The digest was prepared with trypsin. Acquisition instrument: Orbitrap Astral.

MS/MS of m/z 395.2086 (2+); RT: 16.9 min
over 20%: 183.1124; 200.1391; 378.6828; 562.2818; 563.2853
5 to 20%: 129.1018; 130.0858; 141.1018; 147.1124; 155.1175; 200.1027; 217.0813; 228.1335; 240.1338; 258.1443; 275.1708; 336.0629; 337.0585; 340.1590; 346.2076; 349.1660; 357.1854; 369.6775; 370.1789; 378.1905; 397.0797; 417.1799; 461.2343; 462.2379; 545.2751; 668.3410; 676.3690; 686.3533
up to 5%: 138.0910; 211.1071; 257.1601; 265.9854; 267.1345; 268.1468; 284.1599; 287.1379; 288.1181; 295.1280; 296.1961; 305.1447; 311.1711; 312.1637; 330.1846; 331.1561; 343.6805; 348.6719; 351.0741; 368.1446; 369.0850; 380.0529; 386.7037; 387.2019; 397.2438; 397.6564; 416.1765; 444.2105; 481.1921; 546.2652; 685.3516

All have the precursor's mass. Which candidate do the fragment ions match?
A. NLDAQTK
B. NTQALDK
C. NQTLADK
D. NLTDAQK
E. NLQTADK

Option D. The matched b and y ions number 3 for A, 1 for B, 1 for C, 7 for D and 3 for E.

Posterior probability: 0.99
Fragment matches:
- 147.1124: y1
- 275.1708: y2
- 346.2076: y3
- 461.2343: y4
- 562.2818: y5
- 228.1335: b2
- 444.2105: b4
- 129.1018: y1-H2O
- 130.0858: y1-NH3
- 257.1601: y2-H2O
- 258.1443: y2-NH3
- 211.1071: b2-NH3
- 311.1711: b3-H2O
- 200.1391: a2
- 288.1181: int(TDA)
- 416.1765: int(TDAQ)